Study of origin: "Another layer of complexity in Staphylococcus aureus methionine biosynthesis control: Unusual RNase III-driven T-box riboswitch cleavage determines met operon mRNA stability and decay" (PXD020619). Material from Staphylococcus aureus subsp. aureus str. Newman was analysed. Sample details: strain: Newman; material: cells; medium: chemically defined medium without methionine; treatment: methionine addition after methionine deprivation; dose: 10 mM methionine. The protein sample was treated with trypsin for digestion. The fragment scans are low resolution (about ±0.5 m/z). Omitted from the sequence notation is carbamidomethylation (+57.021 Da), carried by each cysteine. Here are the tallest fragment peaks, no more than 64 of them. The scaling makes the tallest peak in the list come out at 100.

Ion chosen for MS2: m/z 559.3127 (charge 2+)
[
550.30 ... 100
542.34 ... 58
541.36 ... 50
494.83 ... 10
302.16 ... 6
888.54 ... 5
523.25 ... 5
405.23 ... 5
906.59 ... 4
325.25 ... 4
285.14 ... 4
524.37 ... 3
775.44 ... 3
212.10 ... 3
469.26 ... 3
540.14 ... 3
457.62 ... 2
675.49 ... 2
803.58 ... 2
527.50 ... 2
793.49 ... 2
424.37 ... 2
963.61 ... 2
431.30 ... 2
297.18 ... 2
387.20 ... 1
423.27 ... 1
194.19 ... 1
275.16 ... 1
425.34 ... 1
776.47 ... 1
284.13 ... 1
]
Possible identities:
* EGQQDK(+8)VIGK(+8)	0.99
PTMs: a heavy SILAC label on K6 and a heavy SILAC label on K10
Elemental formula: C34[13C]12H80N10[15N]4O17
Error: -0.1 ppm
Backbone bonds with an ion: 7 of 9
Protein match: Uncharacterized protein (NWMN_1527, A0A0H3K8J1)
Location: 30-39
Stretches of unproven order: G2-Q3, D5-K6
Peak labels: 212.10: y2, 325.25: y3, 424.37: y4, 675.49: y6, 803.58: y7, 494.83: y9++, 793.49: b7, 906.59: b8, 963.61: b9, 194.19: y2-H2O, 297.18: b3-H2O, 540.14: b5-H2O, 775.44: b7-H2O, 888.54: b8-H2O, 550.30: p-H2O++